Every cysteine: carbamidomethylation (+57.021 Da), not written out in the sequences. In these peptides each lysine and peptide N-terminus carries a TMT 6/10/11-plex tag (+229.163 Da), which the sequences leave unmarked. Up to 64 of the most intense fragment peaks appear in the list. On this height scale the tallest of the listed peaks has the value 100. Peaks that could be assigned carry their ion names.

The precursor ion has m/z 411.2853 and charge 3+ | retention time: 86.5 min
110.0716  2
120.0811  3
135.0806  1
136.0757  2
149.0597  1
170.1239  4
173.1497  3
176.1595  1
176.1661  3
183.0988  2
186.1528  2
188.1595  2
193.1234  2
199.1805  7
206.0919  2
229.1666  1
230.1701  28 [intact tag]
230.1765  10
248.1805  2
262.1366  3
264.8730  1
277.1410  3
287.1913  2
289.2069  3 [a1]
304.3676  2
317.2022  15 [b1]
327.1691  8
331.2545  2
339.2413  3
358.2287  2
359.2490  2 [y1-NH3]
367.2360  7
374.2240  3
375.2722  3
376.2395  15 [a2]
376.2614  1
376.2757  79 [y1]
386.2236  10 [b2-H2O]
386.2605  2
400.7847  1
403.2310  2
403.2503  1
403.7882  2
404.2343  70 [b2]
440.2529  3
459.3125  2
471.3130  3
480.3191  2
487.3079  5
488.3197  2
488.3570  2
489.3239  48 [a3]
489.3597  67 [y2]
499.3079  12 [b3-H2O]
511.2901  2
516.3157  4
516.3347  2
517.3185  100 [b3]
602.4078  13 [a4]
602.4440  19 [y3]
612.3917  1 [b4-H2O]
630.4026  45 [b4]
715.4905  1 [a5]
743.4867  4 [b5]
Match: SSLIILK (65%) / SSLIIIK (25%) / SSILIIK (5%)
Measured neutral mass: 1230.834 Da

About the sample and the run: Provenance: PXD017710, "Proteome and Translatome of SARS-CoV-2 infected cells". The specimen is from Homo sapiens. The protease here was trypsin. Which instrument and fragmentation? Q Exactive HF and HCD.